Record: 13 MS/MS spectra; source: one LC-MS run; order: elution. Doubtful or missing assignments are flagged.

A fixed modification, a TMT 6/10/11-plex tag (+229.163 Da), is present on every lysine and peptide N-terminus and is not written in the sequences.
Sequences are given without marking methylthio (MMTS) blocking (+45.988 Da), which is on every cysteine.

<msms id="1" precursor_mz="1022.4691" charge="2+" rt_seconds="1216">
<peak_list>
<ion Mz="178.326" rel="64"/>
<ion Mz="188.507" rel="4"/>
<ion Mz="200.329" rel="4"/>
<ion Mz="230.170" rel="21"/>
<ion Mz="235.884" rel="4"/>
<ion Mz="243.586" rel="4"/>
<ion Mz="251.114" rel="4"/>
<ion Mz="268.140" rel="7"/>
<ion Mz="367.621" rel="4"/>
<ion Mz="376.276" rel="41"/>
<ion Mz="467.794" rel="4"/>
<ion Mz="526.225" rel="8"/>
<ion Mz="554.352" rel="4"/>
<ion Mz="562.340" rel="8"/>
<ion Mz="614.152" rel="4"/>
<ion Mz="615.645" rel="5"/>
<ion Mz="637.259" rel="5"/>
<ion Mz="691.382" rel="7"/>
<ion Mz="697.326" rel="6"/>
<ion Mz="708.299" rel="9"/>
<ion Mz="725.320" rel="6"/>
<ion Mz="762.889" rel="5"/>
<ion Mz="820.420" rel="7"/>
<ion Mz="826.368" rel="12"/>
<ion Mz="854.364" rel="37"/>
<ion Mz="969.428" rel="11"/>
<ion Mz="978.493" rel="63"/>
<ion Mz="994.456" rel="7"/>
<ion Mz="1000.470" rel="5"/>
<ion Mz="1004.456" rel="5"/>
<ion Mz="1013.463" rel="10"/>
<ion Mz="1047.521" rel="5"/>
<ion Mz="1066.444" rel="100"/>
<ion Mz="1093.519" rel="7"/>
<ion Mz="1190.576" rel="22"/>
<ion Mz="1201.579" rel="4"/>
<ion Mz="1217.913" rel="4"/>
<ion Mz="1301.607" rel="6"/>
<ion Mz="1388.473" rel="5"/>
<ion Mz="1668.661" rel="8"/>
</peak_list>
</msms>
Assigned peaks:
ion	m/z
y1 +K	376.276
y3 +AD	562.340
y4 +E	691.382
y5 +E	820.420
y7 +GT	978.493
y8 +D	1093.519
y9 +P	1190.576
b7	1066.444
b13	1668.661
y10-H2O	1301.607
p-H2O 2+	1013.463
intact tag	230.170
Best hit: EEQAEPDGTEEADK, carrying a potassium ion in place of a proton (+37.956 Da) at an undetermined site 90%
Source protein: Myosin-7 (Myh7, Q91Z83)

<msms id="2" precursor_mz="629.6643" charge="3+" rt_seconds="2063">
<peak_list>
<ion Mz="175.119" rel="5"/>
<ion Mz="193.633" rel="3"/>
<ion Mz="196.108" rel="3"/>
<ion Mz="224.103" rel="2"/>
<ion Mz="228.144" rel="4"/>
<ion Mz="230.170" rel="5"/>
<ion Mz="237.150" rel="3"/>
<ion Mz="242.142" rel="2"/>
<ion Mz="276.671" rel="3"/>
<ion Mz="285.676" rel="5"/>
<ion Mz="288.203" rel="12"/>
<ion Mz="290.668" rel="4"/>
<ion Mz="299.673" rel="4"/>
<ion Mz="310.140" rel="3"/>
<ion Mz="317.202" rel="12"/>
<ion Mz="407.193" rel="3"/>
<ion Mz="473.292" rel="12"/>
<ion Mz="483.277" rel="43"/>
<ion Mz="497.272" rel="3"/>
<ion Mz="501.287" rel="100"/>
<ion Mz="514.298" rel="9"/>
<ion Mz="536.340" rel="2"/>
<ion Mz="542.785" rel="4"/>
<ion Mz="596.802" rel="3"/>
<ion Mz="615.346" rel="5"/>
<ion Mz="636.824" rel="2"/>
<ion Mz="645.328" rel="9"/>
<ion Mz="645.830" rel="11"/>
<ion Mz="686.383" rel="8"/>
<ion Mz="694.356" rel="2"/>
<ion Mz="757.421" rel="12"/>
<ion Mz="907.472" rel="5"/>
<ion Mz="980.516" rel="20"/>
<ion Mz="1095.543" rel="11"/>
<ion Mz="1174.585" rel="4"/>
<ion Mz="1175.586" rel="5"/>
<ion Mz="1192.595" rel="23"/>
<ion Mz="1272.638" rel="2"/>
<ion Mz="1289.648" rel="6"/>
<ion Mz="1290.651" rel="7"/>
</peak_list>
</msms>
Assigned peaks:
ion	m/z
y1 +R	175.119
y2 +I	288.203
y4 +PE	514.298
y5 +T	615.346
y6 +A	686.383
y7 +A	757.421
y10 +GS(-18.01)P	980.516
y11 +D	1095.543
y12 +P	1192.595
y12 2+	596.802
y13 +P	1289.648
y13 2+	645.328
b1 +S	317.202
b3 +PS	501.287
b7	907.472
b12	1272.638
y4-NH3	497.272
y12-H2O	1174.585
b3-H2O	483.277
a3	473.292
int(GS(-18.01)P)	224.103
int(PPD)	310.140
int(PPPD)	407.193
intact tag	230.170
y13 2+ isotope	645.830
y12-H2O isotope	1175.586
y13 isotope	1290.651
Best hit: SPSPPPDGS(-18.01)PAATPEIR 85%
Formula: C80[13C]4H132N21[15N]O27
Calculated mass: 1885.9737 Da
Precursor error: -1.4 ppm
Source protein: Myc box-dependent-interacting protein 1 (Bin1, O08539)

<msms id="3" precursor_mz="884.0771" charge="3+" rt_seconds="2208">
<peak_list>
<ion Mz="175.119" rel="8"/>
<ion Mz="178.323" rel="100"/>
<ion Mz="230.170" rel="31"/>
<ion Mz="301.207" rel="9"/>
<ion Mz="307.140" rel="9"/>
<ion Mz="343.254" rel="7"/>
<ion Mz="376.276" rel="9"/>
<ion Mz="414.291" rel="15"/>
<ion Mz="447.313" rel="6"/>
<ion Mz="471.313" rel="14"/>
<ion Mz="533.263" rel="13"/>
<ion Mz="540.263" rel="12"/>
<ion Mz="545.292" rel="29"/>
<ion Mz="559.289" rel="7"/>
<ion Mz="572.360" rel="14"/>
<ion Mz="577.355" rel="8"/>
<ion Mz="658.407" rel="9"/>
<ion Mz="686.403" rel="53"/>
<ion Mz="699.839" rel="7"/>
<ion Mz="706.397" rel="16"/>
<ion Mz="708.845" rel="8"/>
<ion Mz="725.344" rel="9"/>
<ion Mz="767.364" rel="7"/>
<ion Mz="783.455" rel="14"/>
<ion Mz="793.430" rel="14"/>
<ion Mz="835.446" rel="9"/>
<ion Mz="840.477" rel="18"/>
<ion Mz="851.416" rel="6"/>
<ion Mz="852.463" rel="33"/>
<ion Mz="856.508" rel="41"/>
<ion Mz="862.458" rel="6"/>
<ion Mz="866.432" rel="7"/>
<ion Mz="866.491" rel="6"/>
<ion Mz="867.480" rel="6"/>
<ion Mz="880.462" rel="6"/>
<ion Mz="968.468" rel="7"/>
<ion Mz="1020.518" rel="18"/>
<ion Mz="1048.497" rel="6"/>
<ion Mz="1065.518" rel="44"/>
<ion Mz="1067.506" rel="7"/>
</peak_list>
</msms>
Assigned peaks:
ion	m/z
y1 +R	175.119
y6	540.263
y8 +AN	725.344
y11 +GSV	968.468
y12 +P	1065.518
y12 2+	533.263
b1 +I	343.254
b2 +A	414.291
b3 +Y	577.355
b4 +Q(+0.98)	706.397
y12-NH3	1048.497
b6-H3PO4	862.458
b8-H3PO4	1020.518
p-H3PO4 3+	851.416
intact tag	230.170
Best hit: IAYQ(+0.98)S(+79.97)SASPPDSAPGSVANGHGGGR 90%
Formula: C105[13C]4H170N32[15N]O42P
Calculated mass: 2649.2023 Da
Precursor error: +2.7 ppm
Source protein: Ubiquitin-associated protein 2 (Ubap2, Q91VX2)

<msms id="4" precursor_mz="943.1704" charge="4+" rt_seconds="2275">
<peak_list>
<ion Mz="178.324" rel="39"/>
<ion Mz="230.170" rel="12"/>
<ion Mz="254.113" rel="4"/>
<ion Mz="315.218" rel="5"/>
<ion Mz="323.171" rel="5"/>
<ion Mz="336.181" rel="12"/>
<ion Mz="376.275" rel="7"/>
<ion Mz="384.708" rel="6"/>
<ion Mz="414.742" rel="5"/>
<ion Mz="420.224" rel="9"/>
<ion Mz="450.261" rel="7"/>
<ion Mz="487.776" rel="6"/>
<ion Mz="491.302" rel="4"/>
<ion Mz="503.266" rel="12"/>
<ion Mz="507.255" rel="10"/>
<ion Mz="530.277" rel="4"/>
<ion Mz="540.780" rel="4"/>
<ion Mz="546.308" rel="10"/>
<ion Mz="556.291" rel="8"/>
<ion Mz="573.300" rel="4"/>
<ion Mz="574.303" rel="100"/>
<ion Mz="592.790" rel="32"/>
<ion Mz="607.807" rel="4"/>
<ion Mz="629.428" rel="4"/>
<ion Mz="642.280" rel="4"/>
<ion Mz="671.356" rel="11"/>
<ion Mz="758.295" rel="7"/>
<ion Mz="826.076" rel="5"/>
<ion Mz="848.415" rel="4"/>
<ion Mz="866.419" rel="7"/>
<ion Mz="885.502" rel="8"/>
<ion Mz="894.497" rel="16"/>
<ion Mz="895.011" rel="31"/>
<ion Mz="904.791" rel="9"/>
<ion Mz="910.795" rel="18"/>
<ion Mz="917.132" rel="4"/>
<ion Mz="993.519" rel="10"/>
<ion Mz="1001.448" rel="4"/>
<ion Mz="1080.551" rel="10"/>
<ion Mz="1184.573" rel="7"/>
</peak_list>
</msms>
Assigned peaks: none made
Best hit: unknown

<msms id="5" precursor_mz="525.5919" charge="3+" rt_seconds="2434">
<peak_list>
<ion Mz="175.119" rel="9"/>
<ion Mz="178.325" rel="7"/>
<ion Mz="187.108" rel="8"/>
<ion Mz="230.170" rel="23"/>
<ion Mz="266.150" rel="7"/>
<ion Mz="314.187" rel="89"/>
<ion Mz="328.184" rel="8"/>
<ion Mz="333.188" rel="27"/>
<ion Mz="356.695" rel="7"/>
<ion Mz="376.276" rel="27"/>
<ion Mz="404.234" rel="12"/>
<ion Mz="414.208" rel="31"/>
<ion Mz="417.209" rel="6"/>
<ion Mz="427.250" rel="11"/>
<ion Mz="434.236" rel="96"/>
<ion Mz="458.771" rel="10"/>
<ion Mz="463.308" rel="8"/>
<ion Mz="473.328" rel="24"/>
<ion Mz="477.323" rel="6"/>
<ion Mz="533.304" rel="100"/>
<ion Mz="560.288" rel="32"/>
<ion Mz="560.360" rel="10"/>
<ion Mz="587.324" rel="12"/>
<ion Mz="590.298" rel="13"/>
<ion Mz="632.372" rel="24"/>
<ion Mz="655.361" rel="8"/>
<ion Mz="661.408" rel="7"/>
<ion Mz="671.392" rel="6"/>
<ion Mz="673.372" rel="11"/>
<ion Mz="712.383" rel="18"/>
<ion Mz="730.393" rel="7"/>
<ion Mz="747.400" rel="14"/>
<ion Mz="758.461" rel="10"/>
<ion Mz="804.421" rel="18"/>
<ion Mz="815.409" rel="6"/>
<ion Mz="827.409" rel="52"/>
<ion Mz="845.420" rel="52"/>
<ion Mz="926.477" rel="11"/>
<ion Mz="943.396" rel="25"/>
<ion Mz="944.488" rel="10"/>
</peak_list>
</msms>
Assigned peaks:
ion	m/z
y1 +R	175.119
y3 +GT	333.188
y4 +T	434.236
y5 +V	533.304
y6 +V	632.372
y7 +D	747.400
y8 +G	804.421
b2 +SS	404.234
b7	943.396
y4-NH3	417.209
b4-H3PO4	560.288
b5-H3PO4	673.372
b6-H3PO4	730.393
b7-H3PO4	845.420
b8-H3PO4	944.488
intact tag	230.170
Best hit: SSS(+79.97)SLGDVVTGTR 55%; SSSS(+79.97)LGDVVTGTR 40%
Too few site-determining ions to place the modification firmly.
Source protein: Voltage-dependent L-type calcium channel subunit beta-1 (Cacnb1, Q8R3Z5)

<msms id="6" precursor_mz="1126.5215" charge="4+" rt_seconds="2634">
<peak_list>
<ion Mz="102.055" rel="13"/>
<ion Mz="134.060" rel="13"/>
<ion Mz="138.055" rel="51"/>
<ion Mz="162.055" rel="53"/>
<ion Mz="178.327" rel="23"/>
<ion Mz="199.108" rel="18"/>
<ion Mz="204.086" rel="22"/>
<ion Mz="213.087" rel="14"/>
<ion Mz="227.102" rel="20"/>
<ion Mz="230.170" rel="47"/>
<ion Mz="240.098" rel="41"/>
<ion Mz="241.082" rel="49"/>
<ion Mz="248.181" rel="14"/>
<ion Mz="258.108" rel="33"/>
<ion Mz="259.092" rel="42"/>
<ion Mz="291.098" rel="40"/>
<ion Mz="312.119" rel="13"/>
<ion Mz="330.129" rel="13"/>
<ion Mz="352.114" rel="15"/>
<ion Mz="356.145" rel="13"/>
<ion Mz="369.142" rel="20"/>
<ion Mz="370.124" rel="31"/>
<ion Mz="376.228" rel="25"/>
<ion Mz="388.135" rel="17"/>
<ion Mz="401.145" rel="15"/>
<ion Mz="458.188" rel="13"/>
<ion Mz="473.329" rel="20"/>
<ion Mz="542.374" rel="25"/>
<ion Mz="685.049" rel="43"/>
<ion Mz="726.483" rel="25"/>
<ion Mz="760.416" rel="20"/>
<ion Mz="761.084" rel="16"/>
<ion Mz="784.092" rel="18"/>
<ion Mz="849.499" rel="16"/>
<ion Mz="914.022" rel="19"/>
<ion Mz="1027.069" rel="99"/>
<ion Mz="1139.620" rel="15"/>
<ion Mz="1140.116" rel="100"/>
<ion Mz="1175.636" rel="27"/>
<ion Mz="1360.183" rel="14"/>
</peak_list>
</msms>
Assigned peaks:
ion	m/z
y2 +PK	473.329
y4 +PR	726.483
y5 2+ +K	542.374
y10 2+	849.499
y11 2+ +E	914.022
immonium E	102.055
intact tag	230.170
Best hit: ET(+79.97)EQVEEQYEEEEEAQEEEEVQEEEKPRPK 35%; ETEQVEEQY(+79.97)EEEEEAQEEEEVQEEEKPRPK 25%
Too few site-determining ions to place the modification firmly.

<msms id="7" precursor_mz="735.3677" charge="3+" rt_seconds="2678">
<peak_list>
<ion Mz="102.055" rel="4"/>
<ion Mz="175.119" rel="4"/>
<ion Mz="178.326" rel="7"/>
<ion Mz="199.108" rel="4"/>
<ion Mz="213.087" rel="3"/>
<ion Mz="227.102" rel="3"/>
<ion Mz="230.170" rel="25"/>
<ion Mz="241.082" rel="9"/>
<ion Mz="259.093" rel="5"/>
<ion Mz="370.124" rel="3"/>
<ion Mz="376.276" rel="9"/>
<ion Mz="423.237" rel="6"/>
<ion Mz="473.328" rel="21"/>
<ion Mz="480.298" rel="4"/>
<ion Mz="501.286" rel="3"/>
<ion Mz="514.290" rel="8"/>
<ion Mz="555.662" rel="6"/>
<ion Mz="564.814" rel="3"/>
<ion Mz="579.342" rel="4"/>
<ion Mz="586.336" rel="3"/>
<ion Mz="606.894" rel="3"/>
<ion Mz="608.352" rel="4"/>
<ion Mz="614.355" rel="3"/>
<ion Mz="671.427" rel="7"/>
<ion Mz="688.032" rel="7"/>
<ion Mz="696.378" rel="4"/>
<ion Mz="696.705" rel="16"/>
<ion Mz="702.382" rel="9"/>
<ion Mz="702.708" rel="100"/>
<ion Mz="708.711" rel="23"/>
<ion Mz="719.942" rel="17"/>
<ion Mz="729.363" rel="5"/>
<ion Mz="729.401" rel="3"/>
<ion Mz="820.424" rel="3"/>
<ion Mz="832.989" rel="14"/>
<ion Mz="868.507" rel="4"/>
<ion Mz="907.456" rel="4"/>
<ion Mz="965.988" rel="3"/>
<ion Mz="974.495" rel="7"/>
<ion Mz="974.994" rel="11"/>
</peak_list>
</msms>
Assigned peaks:
ion	m/z
y1 +K	376.276
y2 +P	473.328
y4 +PT	671.427
y5 +C	820.424
y6 +S	907.456
b3 +AQ(+0.98)A	501.286
b8-H3PO4 2+	514.290
b9-H3PO4 2+	564.814
p-H3PO4 3+	702.708
p-H2O 3+	729.363
int(PT)	199.108
intact tag	230.170
Best hit: AQ(+0.98)AT(+79.97)SRLSTASCPTPK 80%

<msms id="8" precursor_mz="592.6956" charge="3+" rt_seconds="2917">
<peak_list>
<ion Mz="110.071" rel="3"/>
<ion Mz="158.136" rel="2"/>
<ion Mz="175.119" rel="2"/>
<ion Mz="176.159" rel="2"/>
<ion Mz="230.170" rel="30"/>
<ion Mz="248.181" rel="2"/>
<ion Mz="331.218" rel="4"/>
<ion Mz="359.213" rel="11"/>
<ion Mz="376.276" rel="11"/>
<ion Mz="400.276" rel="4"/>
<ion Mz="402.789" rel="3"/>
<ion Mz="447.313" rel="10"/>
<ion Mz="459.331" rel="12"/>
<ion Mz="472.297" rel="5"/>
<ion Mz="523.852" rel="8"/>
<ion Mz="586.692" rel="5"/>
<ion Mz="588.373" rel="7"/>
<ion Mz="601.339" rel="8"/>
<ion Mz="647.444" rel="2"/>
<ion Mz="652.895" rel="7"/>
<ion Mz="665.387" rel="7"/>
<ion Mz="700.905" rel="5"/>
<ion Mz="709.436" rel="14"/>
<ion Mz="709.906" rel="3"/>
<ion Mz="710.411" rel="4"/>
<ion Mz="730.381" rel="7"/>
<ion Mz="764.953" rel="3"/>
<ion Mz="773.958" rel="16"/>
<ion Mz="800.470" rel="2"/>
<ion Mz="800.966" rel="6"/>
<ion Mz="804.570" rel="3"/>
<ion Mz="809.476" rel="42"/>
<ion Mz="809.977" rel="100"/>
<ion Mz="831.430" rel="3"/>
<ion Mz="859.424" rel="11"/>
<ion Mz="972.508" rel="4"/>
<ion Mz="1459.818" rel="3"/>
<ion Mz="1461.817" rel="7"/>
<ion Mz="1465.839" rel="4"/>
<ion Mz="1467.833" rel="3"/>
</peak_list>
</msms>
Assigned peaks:
ion	m/z
y1 +K	376.276
y2 +A	447.313
y3 +K	804.570
y3 2+	402.789
y4 2+ +I	459.331
y5 2+ +E	523.852
y6 2+ +E	588.373
y7 2+ +E	652.895
y8 2+ +L	709.436
b1 +Q(+0.98)	359.213
b2 +L	472.297
b3 +E	601.339
b4 +E	730.381
b5 +E	859.424
b6 +I	972.508
b7 2+ +K	665.387
b8 2+ +A	700.905
a1	331.218
a5	831.430
p-H2O 3+	586.692
intact tag	230.170
Best hit: Q(+0.98)LEEEIKAK 99%
Formula: C71[13C]12H141N14[15N]3O24
Calculated mass: 1775.0649 Da
Precursor error: +0.0 ppm
Source protein: Myosin-1 (Myh1, Q5SX40)

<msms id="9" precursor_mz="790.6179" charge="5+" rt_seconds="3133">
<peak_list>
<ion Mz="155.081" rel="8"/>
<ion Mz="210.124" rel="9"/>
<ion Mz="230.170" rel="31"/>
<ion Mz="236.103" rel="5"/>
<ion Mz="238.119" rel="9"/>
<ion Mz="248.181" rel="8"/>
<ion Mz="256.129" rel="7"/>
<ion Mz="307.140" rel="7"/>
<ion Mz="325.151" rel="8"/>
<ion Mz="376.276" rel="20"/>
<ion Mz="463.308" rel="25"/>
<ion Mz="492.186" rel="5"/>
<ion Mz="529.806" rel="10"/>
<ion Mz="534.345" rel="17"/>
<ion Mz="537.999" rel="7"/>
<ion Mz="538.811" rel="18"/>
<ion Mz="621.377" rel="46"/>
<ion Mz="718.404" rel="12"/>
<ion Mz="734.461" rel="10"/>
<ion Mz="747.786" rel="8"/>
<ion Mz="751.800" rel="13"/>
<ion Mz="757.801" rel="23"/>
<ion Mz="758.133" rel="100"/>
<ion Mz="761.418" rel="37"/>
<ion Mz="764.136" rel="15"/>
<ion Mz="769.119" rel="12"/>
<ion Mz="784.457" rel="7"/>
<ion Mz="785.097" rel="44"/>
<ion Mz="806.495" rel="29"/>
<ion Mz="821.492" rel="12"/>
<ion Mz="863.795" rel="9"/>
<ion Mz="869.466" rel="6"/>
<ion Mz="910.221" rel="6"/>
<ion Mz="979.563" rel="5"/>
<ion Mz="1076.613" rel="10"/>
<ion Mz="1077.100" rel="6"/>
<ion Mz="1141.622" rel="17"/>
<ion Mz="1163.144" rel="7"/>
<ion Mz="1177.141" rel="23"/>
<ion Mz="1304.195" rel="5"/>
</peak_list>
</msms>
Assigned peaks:
ion	m/z
y1 +K	376.276
y2 +S	463.308
y3 +A	534.345
y4 +S	621.377
y5 +L	734.461
y6 +S	821.492
y8 +GT	979.563
y9 +P	1076.613
y9 2+	538.811
b9 2+	806.495
b9 3+	537.999
b14 2+	1077.100
b14 3+	718.404
b15 2+ +Q(+0.98)	1141.622
b15 3+	761.418
b16 2+ +A	1177.141
b16 3+	785.097
y9-H2O 2+	529.806
int(PG)	155.081
int(SPA-H2O)	238.119
int(SPA)	256.129
intact tag	230.170
Best hit: KFSGFSAAKPNNSEQ(+0.98)APS(+79.97)SPAPGTSLSASK via the M+1 peak 45%; KFSGFSAAKPNN(+0.98)SEQAPS(+79.97)SPAPGTSLSASK via the M+1 peak 20%; KFSGFSAAKPN(+0.98)NSEQAPS(+79.97)SPAPGTSLSASK via the M+1 peak 15%
Source protein: DNA ligase 3 (Lig3, P97386)

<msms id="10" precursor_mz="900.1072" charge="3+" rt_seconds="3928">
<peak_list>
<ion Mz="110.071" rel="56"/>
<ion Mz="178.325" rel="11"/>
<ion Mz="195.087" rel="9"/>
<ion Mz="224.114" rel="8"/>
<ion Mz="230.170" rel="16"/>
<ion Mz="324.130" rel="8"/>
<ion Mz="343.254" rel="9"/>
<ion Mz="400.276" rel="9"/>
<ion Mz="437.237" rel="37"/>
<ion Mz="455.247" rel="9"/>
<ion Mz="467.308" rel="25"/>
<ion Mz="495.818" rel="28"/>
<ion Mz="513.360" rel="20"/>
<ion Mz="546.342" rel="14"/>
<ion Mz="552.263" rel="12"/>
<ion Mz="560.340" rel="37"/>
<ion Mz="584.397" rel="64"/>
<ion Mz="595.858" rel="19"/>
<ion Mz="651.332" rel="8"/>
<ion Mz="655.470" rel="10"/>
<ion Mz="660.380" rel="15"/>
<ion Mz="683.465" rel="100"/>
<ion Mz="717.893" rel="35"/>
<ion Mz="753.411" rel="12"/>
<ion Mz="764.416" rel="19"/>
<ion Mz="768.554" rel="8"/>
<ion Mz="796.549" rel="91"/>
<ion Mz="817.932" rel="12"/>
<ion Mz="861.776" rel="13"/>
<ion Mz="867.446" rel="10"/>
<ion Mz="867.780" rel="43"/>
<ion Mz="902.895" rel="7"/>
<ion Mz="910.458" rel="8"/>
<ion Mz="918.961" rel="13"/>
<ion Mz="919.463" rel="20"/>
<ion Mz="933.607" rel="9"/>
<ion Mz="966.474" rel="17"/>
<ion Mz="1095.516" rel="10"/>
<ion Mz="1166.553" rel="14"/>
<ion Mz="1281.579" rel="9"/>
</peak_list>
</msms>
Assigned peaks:
ion	m/z
b1 +L	343.254
b2 +G	400.276
b3 +I	513.360
b4 +A	584.397
b5 +V	683.465
b6 +I	796.549
b7 +H	933.607
b7 2+	467.308
b8 2+ +G	495.818
b9 2+ +E	560.340
b10 2+ +A	595.858
y17-H3PO4 2+	902.895
a5	655.470
a6	768.554
p-H3PO4 3+	867.446
int(HG)	195.087
int(HGE)	324.130
immonium H	110.071
intact tag	230.170
Best hit: LGIAVIHGEAQDAES(+79.97)DLVDGRHS 90%
Formula: C108[13C]4H182N32[15N]O42P
Calculated mass: 2697.2962 Da
Precursor error: +1.3 ppm
Source protein: Phosphoribosyl pyrophosphate synthase-associated protein 2 (Prpsap2, Q8R574)

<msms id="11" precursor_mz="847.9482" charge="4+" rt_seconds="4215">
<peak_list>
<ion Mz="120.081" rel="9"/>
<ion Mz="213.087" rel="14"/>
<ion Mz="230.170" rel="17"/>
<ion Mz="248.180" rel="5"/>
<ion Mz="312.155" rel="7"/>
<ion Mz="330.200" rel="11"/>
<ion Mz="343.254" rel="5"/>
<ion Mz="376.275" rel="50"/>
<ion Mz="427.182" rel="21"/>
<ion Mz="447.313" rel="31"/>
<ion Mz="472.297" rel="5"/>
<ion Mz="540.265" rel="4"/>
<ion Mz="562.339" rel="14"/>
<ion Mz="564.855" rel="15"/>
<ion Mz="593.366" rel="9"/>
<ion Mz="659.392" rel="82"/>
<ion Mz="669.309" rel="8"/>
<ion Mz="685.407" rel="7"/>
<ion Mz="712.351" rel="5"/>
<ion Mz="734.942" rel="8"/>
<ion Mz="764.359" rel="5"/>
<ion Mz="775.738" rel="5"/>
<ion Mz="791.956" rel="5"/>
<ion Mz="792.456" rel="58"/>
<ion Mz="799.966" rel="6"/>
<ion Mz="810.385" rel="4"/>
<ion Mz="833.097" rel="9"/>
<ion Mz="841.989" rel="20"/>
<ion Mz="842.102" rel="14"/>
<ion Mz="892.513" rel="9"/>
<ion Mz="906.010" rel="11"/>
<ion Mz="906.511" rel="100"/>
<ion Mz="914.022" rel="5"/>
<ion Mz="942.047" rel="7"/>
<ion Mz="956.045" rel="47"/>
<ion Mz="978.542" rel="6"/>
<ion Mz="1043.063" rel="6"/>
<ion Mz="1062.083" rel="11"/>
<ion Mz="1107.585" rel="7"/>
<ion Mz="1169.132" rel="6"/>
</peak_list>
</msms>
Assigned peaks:
ion	m/z
y1 +K	376.275
y2 +A	447.313
y3 +D	562.339
y4 +P	659.392
y4 2+	330.200
b1 +L	343.254
b2 +E	472.297
b6 2+	564.855
b7 2+ +G	593.366
b9 2+ +PS	685.407
b10 2+ +V	734.942
b11 2+ +D	792.456
b12 2+ +V	841.989
b13 2+ +E	906.511
b14 2+ +V	956.045
b16 2+ +PD	1062.083
b18 2+ +VD	1169.132
int(PD)	213.087
int(VPD)	312.155
int(PDVD)	427.182
int(PDVDL)	540.265
int(PDVDLE)	669.309
intact tag	230.170
Best hit: LEGELKGPSVDVEVPDVDLECPDAK via the M+2 peak 99%
Formula: C139[13C]12H247N30[15N]3O49S2
Calculated mass: 3385.7605 Da
Source protein: AHNAK nucleoprotein (Ahnak, E9Q616)

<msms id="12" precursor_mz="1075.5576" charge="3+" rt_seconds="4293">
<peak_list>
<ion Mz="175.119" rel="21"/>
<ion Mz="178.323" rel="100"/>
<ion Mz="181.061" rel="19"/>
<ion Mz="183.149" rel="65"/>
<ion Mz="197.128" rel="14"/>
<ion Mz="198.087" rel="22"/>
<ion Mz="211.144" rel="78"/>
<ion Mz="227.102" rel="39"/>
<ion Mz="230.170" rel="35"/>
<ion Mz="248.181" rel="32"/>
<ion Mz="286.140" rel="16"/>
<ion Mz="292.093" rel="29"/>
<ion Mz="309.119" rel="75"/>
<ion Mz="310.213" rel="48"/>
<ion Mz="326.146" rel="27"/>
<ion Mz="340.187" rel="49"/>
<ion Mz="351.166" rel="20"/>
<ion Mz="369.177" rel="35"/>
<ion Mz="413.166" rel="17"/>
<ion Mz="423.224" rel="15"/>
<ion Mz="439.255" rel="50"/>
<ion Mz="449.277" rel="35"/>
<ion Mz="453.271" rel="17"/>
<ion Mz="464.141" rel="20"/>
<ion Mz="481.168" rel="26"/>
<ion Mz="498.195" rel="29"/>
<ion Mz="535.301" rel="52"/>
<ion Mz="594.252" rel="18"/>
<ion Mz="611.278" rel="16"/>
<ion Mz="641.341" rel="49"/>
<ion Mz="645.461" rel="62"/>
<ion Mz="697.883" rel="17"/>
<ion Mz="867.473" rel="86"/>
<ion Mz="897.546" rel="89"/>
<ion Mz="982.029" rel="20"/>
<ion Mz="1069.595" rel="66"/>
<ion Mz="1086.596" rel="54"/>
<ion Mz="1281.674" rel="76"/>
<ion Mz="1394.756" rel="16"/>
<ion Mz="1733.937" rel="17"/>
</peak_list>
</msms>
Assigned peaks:
ion	m/z
y1 +R	175.119
intact tag	230.170
Best hit: MLASASSSS(+79.97)DSDAGGASPPPRKKPR 25%; AIFRFS(+79.97)ATS(+79.97)ALYILT(+79.97)PFNPLRK 5%; AIFRFS(+79.97)ATSALY(+79.97)ILT(+79.97)PFNPLRK 5%

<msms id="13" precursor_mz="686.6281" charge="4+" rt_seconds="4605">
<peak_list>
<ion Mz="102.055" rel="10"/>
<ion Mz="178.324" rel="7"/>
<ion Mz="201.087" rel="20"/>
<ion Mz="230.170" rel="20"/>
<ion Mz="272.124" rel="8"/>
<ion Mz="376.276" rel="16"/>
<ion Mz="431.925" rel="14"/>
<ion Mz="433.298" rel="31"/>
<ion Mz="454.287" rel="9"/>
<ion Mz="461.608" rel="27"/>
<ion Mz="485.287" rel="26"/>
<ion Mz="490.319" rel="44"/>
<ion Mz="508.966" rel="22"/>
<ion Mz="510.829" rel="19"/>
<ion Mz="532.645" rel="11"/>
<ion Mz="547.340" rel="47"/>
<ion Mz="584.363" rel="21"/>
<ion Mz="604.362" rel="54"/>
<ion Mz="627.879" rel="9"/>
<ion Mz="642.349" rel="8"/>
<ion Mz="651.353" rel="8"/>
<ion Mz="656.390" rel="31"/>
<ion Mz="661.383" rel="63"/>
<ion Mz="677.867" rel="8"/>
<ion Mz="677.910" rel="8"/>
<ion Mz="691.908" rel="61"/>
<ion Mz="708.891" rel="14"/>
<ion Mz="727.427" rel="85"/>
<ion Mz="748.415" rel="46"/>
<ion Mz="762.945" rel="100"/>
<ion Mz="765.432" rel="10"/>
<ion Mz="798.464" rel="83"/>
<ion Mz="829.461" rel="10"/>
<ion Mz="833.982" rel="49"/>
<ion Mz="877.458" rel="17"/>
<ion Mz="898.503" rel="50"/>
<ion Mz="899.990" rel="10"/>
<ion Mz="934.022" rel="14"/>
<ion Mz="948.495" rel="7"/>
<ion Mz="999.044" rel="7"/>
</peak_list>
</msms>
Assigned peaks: none made
Best hit: no confident match

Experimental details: Organism: Mus musculus. The sample: strain: C57BL/6J; material: quadriceps muscle; extract: TiO2 phosphopeptide enrichment (acetyl-lysine flow-through); sex: male; mixed groups: young, aged, aged + Corylin, pooled reference. Cleavage enzyme: trypsin. Instrument of acquisition: Orbitrap Fusion Lumos.